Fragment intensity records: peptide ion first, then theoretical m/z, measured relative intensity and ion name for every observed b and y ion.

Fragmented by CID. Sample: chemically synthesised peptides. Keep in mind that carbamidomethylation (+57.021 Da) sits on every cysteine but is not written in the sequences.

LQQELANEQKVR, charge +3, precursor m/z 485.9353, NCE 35
'242.150' '110' b(2)
'370.208' '20' b(3)
'387.217' '20' y(6)++
'422.735' '50' y(7)++
'479.277' '30' y(8)++
'543.799' '80' y(9)++
'607.828' '1000' y(10)++
'671.857' '80' y(11)++

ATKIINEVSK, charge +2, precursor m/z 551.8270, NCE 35
'173.092' '10' b(2)
'234.145' '70' y(2)
'301.187' '80' b(3)
'333.213' '60' y(3)
'414.271' '420' b(4)
'462.256' '60' y(4)
'465.785' '1000' y(8)++
'478.774' '30' b(9)++
'516.308' '160' y(9)++
'527.355' '300' b(5)
'576.299' '280' y(5)
'641.398' '40' b(6)
'689.383' '970' y(6)
'770.441' '60' b(7)
'802.467' '830' y(7)
'869.509' '80' b(8)
'930.562' '120' y(8)
'956.541' '50' b(9)

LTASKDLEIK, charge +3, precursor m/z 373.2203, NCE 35
'365.211' '40' b(7)++
'389.239' '10' y(3)
'429.732' '1000' b(8)++
'502.785' '590' y(9)++

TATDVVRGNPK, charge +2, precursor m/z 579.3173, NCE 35
'173.092' '50' b(2)
'244.166' '300' y(2)
'274.140' '30' b(3)
'358.208' '10' y(3)
'372.206' '20' b(7)++
'385.238' '430' y(7)++
'389.167' '110' b(4)
'415.230' '120' y(4)
'442.751' '140' y(8)++
'457.738' '30' b(9)++
'488.235' '60' b(5)
'493.275' '1000' y(9)++
'506.265' '60' b(10)++
'528.793' '150' y(10)++
'571.331' '550' y(5)
'670.399' '300' y(6)
'743.405' '220' b(7)
'769.468' '350' y(7)
'800.426' '40' b(8)
'884.495' '180' y(8)
'914.469' '950' b(9)
'985.543' '300' y(9)
'1011.522' '30' b(10)

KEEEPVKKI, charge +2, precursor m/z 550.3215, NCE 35
'258.145' '30' b(2)
'260.197' '250' y(2)
'387.187' '30' b(3)
'388.292' '100' y(3)
'484.774' '1000' b(8)++
'486.274' '80' y(8)++
'487.360' '20' y(4)
'516.230' '100' b(4)
'584.413' '200' y(5)
'712.351' '170' b(6)
'713.456' '100' y(6)
'840.446' '710' b(7)
'842.498' '130' y(7)
'971.541' '190' y(8)

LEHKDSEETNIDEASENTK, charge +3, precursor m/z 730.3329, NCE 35
'362.203' '30' y(3)
'380.193' '30' b(3)
'420.198' '20' b(7)++
'484.720' '30' b(8)++
'491.246' '60' y(4)
'508.288' '30' b(4)
'535.243' '80' b(9)++
'560.759' '40' y(10)++
'578.278' '240' y(5)
'592.265' '310' b(10)++
'611.283' '20' y(11)++
'623.315' '50' b(5)
'648.807' '510' b(11)++
'649.315' '650' y(6)
'675.805' '30' y(12)++
'706.320' '330' b(12)++
'710.347' '90' b(6)
'770.842' '230' b(13)++
'778.358' '270' y(7)
'783.842' '20' y(14)++
'806.360' '250' b(14)++
'839.389' '40' b(7)
'841.355' '40' y(15)++
'849.876' '70' b(15)++
'893.385' '1000' y(8)
'905.403' '100' y(16)++
'914.398' '50' b(16)++
'968.432' '50' b(8)
'971.419' '40' b(17)++
'973.932' '100' y(17)++
'1006.469' '180' y(9)
'1021.943' '60' b(18)++
'1069.480' '60' b(9)
'1120.512' '70' y(10)
'1183.523' '30' b(10)
'1221.559' '20' y(11)

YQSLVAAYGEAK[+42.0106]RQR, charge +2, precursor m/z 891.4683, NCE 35
'292.129' '370' b(2)
'303.178' '120' y(2)
'379.161' '240' b(3)
'443.746' '80' y(7)++
'459.279' '70' y(3)
'492.245' '80' b(4)
'525.278' '100' y(8)++
'560.797' '130' y(9)++
'591.314' '80' b(5)
'596.315' '210' y(10)++
'629.384' '80' y(4)
'645.849' '170' y(11)++
'662.351' '80' b(6)
'700.421' '1000' y(5)
'702.391' '300' y(12)++
'733.388' '100' b(7)
'740.383' '20' b(13)++
'745.907' '540' y(13)++
'804.412' '10' b(14)++
'809.937' '160' y(14)++
'829.464' '80' y(6)
'886.485' '20' y(7)
'896.451' '10' b(8)
'953.473' '30' b(9)
'1049.549' '230' y(8)
'1082.515' '80' b(10)
'1120.586' '200' y(9)
'1153.552' '20' b(11)
'1191.623' '340' y(10)
'1290.691' '120' y(11)
'1323.658' '20' b(12)
'1403.775' '20' y(12)
'1479.759' '220' b(13)
'1490.807' '50' y(13)
'1607.818' '300' b(14)